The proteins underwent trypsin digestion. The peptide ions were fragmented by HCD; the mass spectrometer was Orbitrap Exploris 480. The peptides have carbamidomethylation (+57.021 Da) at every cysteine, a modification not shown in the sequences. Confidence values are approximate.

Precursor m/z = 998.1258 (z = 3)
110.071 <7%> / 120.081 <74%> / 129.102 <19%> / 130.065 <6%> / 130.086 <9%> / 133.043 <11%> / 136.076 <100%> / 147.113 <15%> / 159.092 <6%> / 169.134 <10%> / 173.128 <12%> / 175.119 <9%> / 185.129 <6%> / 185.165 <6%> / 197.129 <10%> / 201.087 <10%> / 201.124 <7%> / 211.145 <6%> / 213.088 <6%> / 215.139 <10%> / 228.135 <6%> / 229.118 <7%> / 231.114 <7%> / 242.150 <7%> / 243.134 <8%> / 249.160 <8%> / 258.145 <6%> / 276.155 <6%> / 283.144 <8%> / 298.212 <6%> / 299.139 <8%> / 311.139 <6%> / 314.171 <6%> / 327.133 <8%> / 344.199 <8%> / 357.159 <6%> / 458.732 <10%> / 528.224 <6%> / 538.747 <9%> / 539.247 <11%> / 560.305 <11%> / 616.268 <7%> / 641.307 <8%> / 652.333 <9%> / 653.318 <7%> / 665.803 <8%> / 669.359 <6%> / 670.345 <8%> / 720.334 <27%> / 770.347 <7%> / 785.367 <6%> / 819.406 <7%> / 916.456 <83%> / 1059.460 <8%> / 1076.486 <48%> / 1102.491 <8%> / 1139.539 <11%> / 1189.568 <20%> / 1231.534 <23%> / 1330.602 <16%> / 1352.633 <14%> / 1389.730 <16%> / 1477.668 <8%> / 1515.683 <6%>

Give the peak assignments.
136.08 -> Imm-Y; 916.46 -> y8+; 120.08 -> Imm-F; 1076.49 -> y9+; 720.33 -> y6+; 1231.53 -> b11+; 1189.57 -> y10+; 129.10 -> y1-H2O+; 1330.60 -> b12+; 147.11 -> y1+; 1352.63 -> y11+; 539.25 -> b5-H2O+; 560.31 -> y5+; 133.04 -> Imm-C(cam); 169.13 -> PV-CO internal; 197.13 -> PV internal; 201.09 -> b2+; 215.14 -> LE-CO internal; 458.73 -> y8++; 652.33 -> b6-H2O+; 538.75 -> y9++; 130.09 -> y1-NH3+; 243.13 -> LE internal; 1059.46 -> y9-NH3+; 283.14 -> FY-CO internal; 670.35 -> b6+; 1477.67 -> b13+; 641.31 -> PVCGNI internal; 299.14 -> YY-CO internal; 1102.49 -> b10+; 327.13 -> YY internal; 653.32 -> b6-NH3+; 229.12 -> LD internal; 201.12 -> LD-CO internal; 819.41 -> y7+; 228.14 -> NL internal; 785.37 -> b7+; 528.22 -> PVCGN internal; 276.16 -> y2+; 258.15 -> y2-H2O+; 185.13 -> AL internal; 357.16 -> CPV internal; 311.14 -> FY internal; 314.17 -> b3+

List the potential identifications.
1) EALENLDSTEEVFYYLCPVCGNIEK: very strong

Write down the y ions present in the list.
y1, y2, y5, y6, y7, y8, y9, y10 and y11.